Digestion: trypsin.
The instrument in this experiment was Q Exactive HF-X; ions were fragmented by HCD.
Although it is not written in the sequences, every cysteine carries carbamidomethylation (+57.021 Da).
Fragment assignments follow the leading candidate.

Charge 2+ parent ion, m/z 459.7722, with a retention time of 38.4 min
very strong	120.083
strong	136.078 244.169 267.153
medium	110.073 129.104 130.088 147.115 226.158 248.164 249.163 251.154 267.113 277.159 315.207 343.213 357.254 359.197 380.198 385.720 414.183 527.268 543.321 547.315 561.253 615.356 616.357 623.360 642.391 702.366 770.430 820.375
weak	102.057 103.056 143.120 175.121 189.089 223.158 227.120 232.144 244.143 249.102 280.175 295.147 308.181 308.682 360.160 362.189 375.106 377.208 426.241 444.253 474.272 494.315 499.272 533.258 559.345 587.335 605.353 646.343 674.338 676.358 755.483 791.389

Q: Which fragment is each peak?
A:
Imm-Y: 136.078
a2: 249.163
y3: 315.207
y6: 642.391
y1-H2O: 129.104
y1: 147.115
b2: 277.159
y1-NH3: 130.088
y5: 543.321
y4-H2O: 426.241
Imm-E: 102.057
y7: 755.483
y4: 444.253

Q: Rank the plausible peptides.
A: {"YLVVEPAK": 0.85}
Further peaks fit a co-eluting peptide: FFEHIPK, 2+, precursor 459.25. Ions: y2 244.169, b2 295.147, y3 357.254, y4 494.315, b4 561.253, y5 623.360, b5 674.338, y6 770.430